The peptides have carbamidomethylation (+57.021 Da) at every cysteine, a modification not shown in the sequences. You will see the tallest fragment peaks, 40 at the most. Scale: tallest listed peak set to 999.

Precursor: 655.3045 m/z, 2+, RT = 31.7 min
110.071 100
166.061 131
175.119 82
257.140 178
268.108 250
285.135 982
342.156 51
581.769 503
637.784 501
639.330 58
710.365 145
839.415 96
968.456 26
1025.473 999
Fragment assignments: 175.119 = y(1), 639.330 = y(6), 710.365 = y(7), 839.415 = y(8), 968.456 = y(9), 1025.473 = y(10), 581.769 = y(11)++, 285.135 = b(2), 342.156 = b(3), 257.140 = a(2), 110.071 = imm. H
Peptide call: FHGEEAAANAHR 99%
Modifications: none
Chemical formula: C55H80N20O18
Monoisotopic mass: 1308.5959 Da
Share of listed intensity explained: 78%
Protein's organism: Pseudomonas putida
Order taken from the database: A7-H11

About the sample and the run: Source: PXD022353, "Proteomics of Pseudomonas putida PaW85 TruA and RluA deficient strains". The biological material was derived from Pseudomonas putida KT2440. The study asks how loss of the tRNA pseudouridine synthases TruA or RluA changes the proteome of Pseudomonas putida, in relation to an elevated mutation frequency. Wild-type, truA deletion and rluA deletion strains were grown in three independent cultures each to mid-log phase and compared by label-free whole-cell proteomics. Sample conditions: strain: PaW85 (KT2440 isogenic); material: whole cells; genotype: rluA deletion; medium: M9 glucose + casamino acids; time: mid-log phase. Peptides were generated by digestion with trypsin. The instrument used was LTQ Orbitrap XL.